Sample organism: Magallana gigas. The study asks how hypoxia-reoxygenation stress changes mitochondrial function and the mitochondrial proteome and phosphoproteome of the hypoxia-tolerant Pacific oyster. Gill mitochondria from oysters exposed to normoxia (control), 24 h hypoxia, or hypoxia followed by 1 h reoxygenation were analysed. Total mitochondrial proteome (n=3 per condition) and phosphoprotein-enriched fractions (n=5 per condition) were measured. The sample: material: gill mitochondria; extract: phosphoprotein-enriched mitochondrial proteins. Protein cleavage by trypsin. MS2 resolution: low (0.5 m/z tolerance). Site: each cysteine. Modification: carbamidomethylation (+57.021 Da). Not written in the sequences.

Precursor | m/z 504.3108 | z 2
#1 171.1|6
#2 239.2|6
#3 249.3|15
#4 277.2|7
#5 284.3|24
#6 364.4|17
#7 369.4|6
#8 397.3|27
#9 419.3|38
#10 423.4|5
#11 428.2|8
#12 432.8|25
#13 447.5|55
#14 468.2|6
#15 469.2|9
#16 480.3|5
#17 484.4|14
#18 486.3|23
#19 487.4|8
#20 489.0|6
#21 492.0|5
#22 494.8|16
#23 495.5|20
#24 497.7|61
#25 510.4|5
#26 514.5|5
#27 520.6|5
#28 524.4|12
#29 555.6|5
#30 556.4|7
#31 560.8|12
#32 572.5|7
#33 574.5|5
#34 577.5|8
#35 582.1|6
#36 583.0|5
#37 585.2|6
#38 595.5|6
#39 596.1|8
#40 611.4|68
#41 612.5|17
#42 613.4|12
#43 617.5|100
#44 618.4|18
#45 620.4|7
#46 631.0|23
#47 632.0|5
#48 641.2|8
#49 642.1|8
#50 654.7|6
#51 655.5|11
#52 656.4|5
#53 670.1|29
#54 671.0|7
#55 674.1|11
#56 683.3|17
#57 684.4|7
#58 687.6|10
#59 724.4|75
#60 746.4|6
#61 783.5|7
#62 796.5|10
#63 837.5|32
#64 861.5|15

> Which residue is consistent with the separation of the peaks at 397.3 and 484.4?
Observed 87.1, residue mass 87.0, matched to serine (S).

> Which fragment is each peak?
y3 +YIK	423.4
y4 +T	524.4
y5 +S	611.4
y6 +L	724.4
y7 +I	837.5
y7^2+	419.3
b2 +GL	171.1
b3 +I	284.3
b4 +L	397.3
b5 +S	484.4
b8 +TYI	861.5
a4	369.4
precursor-18^2+	495.5
y5 M+1	612.5

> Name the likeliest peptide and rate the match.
{"GLILSTYIK": "99%"}